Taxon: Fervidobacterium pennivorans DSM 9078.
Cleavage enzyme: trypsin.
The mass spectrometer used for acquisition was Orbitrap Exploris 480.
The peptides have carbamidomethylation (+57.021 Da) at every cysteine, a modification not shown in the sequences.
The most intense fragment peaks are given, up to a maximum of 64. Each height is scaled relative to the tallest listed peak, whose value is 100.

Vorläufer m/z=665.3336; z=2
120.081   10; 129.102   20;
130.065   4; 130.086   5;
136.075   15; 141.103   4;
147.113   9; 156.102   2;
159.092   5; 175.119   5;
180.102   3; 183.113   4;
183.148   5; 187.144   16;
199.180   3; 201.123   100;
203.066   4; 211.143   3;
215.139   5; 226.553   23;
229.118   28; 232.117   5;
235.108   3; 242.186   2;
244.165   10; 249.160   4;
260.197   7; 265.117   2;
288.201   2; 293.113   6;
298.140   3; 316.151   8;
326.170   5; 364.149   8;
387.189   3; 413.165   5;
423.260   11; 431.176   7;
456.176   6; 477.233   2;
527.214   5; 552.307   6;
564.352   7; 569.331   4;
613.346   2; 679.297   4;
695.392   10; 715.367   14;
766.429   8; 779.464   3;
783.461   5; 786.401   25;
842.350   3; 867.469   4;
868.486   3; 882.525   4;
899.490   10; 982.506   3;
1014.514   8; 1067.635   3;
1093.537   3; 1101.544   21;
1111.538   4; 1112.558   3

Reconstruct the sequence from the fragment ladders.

Precursor m/z 665.3336 at 2+ works out to 1328.653 Da neutral mass.

y series, C-terminal residue first, counted from water plus a proton (19.018):
y1 147.113: +128.095 = K
y2 260.197: +113.084 = L/I
y3 423.260: +163.063 = Y
y4 552.307: +129.047 = E
y5 715.367: +163.060 = Y
y6 786.401: +71.034 = A
y7 899.490: +113.089 = L/I
y8 1014.514: +115.024 = D
y9 1101.544: +87.030 = S
Going from the last y ion to the whole peptide (MH+): 228.12 = possibly D + L/I, or E + V

Reading the b ions from the N-terminus, with a proton (1.007) as the start:
b2 229.118: +228.111 = possibly D + L/I, or E + V, or M + P
b3 316.151: +87.033 = S
b4 431.176: +115.025 = D

The steps fix (228.111 Da)SDLAYEYLK, where a mass stands for residues that they leave open. Mass does not tell L from I, so L stands for either.

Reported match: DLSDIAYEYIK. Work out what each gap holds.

228.111 = DL (calculated 228.111)
Its calculated mass is 1328.650 Da, and the precursor gives 1328.653.

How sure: 99%
Peak identities: 129.102 y1-H2O+, 130.086 y1-NH3+, 136.075 imm Y, 147.113 y1+, 201.123 a2+, 203.066 internal SD, 229.118 b2+, 235.108 internal AY, 260.197 y2+, 265.117 internal YE-CO, 293.113 internal YE, 298.140 b3-H2O+, 316.151 b3+, 364.149 internal AYE, 387.189 internal SDIA, 413.165 b4-H2O+, 423.260 y3+, 431.176 b4+, 456.176 internal YEY, 477.233 internal IAYE, 527.214 internal AYEY, 552.307 y4+, 715.367 y5+, 786.401 y6+, 899.490 y7+, 1014.514 y8+, 1101.544 y9+
Apparently also in the isolation window: KILEELGVEDTAMYLLR (3+, m/z 665.03): 175.119 y1+, 242.186 b2+, 288.201 y2+, 564.352 y4+, 695.392 y5+, 766.429 y6+, 783.461 b7+, 882.525 b8+, 982.506 y8+, 1111.538 y9+